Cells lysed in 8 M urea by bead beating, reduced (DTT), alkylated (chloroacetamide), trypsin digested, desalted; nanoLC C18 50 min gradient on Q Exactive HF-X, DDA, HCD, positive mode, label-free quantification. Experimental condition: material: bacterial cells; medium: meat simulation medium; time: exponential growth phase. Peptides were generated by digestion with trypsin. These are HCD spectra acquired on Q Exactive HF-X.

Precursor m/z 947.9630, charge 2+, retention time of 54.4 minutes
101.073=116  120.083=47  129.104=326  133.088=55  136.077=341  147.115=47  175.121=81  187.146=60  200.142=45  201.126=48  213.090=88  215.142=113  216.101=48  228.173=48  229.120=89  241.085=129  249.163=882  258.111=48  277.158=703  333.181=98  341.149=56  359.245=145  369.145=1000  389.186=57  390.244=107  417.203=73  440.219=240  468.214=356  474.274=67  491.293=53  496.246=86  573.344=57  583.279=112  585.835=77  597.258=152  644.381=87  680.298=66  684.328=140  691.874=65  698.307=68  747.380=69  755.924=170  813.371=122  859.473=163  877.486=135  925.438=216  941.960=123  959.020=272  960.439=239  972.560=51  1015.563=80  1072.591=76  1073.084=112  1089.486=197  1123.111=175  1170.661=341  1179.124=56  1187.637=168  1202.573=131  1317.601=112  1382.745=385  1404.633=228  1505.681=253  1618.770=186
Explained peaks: 120.083 = immonium F | 129.104 = y1-18 | 136.077 = immonium Y | 147.115 = y1 | 249.163 = a2 | 277.158 = b2 | 333.181 = y3 | 390.244 = b3 | 417.203 = internal-LTSD | 491.293 = b4 | 496.246 = y4 | 583.279 = y5 | 684.328 = y6 | 813.371 = y7 | 960.439 = y8 | 1089.486 = y9 | 1202.573 = y10 | 1317.601 = y11 | 1404.633 = y12 | 1505.681 = y13 | 1618.770 = y14
Likeliest peptide: YILTSDLEFETSYGEK
Confidence: near certain
Theoretical neutral mass: 1893.8884 Da; Bonds covered: 13 of 15; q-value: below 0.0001; Observed mass: 1893.911 Da